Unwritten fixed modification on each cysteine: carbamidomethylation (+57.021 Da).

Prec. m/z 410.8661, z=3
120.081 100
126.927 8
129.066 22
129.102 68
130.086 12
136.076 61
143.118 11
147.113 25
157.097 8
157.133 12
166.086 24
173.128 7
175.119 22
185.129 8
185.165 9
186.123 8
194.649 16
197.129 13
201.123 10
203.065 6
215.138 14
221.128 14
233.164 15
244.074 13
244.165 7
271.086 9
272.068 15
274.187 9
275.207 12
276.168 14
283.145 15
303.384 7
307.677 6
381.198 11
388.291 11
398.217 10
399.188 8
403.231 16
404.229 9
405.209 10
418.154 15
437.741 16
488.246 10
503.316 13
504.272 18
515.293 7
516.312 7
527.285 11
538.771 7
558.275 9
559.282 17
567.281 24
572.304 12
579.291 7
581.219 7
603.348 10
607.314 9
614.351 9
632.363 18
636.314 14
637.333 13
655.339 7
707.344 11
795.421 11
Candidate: QCFYEDIKK [99%]
Mods: only the fixed ones | Elemental formula: C55H83N13O17S | Explained intensity: 44% | Residues whose order the peaks leave open: Q1-F3
Peak labels: 120.081 is Imm-F | 129.102 is y1-H2O | 130.086 is y1-NH3 | 136.076 is Imm-Y | 147.113 is y1 | 194.649 is y3^2 | 271.086 is b2-H2O | 272.068 is b2-NH3 | 275.207 is y2 | 307.677 is y5-H2O^2 | 388.291 is y3 | 398.217 is y6^2 | 418.154 is b3-H2O | 503.316 is y4 | 581.219 is b4-H2O | 614.351 is y5-H2O | 632.363 is y5 | 795.421 is y6

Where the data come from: Protease used: trypsin. Fragmentation: HCD.